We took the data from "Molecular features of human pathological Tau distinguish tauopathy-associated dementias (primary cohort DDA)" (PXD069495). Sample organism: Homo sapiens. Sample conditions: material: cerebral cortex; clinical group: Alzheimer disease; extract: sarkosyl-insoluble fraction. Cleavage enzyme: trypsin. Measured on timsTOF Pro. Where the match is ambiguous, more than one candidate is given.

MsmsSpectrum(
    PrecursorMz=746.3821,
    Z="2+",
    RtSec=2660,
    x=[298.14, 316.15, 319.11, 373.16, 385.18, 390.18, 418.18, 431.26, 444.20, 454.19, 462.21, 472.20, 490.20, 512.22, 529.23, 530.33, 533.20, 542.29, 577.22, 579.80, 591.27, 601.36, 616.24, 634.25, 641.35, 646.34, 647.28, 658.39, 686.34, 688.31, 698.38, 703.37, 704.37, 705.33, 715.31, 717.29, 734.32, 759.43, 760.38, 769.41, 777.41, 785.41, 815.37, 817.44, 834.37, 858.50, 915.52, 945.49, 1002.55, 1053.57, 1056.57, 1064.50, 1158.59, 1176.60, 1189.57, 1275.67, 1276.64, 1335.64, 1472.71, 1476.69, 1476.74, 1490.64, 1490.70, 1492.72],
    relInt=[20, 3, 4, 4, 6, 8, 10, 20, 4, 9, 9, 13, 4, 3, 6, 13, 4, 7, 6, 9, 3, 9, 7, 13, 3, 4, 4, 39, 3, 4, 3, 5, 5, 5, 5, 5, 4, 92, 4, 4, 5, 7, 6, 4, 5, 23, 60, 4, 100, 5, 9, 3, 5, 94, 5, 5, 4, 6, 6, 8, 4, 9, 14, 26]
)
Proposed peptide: DTVC(pam)SGVTGAVNVAK (near certain, 99%)
Modifications: propionamide on C4
Elemental formula: C61H106N18O23S
Calculated monoisotopic mass: 1490.7399 Da
Precursor error: +6.5 ppm
Backbone bonds with an ion: 10 of 14
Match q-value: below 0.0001
Taxon: Homo sapiens
Precursor neutral mass: 1490.750 Da
Order not fixed by the main ion series: D1-T2, N12-K15
Peak annotations: 298.14 (b3-H2O), 316.15 (b3), 319.11 (int. C(pam)SG), 418.18 (int. VC(pam)SG), 431.26 (y4), 490.20 (b4), 530.33 (y5), 577.22 (b5), 579.80 (y12-H2O++), 601.36 (y6), 616.24 (b6-H2O), 634.25 (b6), 641.35 (y7-NH3), 658.39 (y7), 715.31 (b7-H2O), 759.43 (y8), 834.37 (b8), 858.50 (y9), 915.52 (y10), 1002.55 (y11), 1158.59 (y12-H2O), 1176.60 (y12), 1275.67 (y13)